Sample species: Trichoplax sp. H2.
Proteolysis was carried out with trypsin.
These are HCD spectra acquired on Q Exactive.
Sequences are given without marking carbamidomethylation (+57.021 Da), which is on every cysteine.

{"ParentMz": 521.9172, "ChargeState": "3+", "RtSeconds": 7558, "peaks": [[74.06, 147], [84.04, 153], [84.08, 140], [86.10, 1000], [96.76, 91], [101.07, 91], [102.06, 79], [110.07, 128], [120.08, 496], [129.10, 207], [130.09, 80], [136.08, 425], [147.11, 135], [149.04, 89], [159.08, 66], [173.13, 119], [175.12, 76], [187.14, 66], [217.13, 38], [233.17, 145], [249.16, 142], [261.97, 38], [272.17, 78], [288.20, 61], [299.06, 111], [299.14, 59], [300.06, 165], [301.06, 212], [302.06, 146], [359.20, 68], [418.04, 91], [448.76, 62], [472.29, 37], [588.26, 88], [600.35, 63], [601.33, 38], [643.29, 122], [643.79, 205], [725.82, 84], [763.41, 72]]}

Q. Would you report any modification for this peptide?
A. Modifications to report: none.

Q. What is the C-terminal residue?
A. R (arginine).

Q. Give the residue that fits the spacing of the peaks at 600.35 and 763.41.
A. Difference 163.06, in line with tyrosine (Y) (residue mass 163.06).

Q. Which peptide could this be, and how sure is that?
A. IFQCDHYQLSPR, probability 0.99

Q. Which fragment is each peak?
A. {"84.04": "immonium Q-NH3", "86.10": "immonium L/I", "101.07": "immonium Q", "110.07": "immonium H", "120.08": "immonium F", "136.08": "immonium Y", "175.12": "y1", "233.17": "a2", "272.17": "y2", "359.20": "y3", "472.29": "y4", "588.26": "y9^2", "600.35": "y5", "643.29": "y10-H2O^2", "643.79": "y10-NH3^2", "725.82": "y11^2", "763.41": "y6"}

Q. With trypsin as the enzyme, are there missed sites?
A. Zero missed sites.

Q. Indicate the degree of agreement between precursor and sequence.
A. The error is -0.1 ppm relative to the theoretical m/z of 521.9173.

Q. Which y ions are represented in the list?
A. y1, y2, y3, y4, y5, y6, y9 and y11.